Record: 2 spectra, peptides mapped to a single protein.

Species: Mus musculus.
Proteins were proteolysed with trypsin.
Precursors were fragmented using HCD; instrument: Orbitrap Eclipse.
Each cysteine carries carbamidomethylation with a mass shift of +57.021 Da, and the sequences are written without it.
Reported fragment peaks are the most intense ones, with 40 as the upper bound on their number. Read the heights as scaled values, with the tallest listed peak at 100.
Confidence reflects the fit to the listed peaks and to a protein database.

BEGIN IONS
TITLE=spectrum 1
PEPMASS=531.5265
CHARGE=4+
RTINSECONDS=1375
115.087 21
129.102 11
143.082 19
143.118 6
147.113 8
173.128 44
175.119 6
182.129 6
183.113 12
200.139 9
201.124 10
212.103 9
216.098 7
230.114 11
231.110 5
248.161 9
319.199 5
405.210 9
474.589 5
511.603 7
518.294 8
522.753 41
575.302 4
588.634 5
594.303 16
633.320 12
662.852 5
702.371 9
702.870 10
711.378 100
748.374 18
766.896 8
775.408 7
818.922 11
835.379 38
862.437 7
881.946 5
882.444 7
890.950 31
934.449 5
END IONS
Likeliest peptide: AASLGSSQPSRPHVGEAATATK (near certain, 99%)
Peak annotations: {"115.087": "a2", "129.102": "y1-H2O", "143.082": "b2", "147.113": "y1", "173.128": "internal SL-CO", "183.113": "internal SL-H2O", "201.124": "internal SL", "212.103": "b3-H2O", "216.098": "internal SQ", "230.114": "b3", "248.161": "y2", "319.199": "y3", "474.589": "y14³⁺", "575.302": "y17³⁺", "594.303": "y18³⁺", "662.852": "y13²⁺", "702.371": "y14-H2O²⁺", "702.870": "y14-NH3²⁺", "711.378": "y14²⁺", "766.896": "y15-NH3²⁺", "775.408": "y15²⁺", "818.922": "y16²⁺", "862.437": "y17²⁺", "881.946": "y18-H2O²⁺", "882.444": "y18-NH3²⁺", "890.950": "y18²⁺"}
Likely also present: QVSDDLTER/2 at m/z 531.76, with y1 175.119, y3 405.210, y4 518.294, y5 633.320, y7 835.379, y8 934.449

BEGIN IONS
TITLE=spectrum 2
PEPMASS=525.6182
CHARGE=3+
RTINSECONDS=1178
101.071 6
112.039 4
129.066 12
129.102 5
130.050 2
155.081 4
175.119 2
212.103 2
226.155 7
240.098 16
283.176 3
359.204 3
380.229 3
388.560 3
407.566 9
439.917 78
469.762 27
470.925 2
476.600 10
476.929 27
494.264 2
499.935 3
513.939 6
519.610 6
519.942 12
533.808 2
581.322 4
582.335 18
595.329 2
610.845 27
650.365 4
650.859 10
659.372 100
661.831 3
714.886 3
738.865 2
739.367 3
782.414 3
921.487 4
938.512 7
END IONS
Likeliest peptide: (ac)-SQPGPKPAASPRPSR (near certain, 99%)
Peak annotations: {"101.071": "imm. Q", "130.050": "b1", "155.081": "internal PG", "175.119": "y1", "226.155": "internal PK", "240.098": "b2-H2O", "283.176": "internal GPK", "359.204": "y3", "380.229": "internal PGPK", "407.566": "y12³⁺", "439.917": "y13³⁺", "469.762": "y9²⁺", "519.610": "precursor-H2O³⁺", "519.942": "precursor-NH3³⁺", "533.808": "y10²⁺", "582.335": "y11²⁺", "595.329": "y5-NH3", "610.845": "y12²⁺", "650.365": "y13-H2O²⁺", "650.859": "y13-NH3²⁺", "659.372": "y13²⁺", "714.886": "y14-NH3²⁺", "921.487": "y9-NH3", "938.512": "y9"}

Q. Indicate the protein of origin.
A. Calpastatin (Cast, P51125).

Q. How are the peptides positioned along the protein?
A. SQPGPKPAASPRPSR (2-16), AASLGSSQPSRPHVGEAATATK (49-70).

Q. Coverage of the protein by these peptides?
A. The covered part amounts to 37 of 788 residues (5%).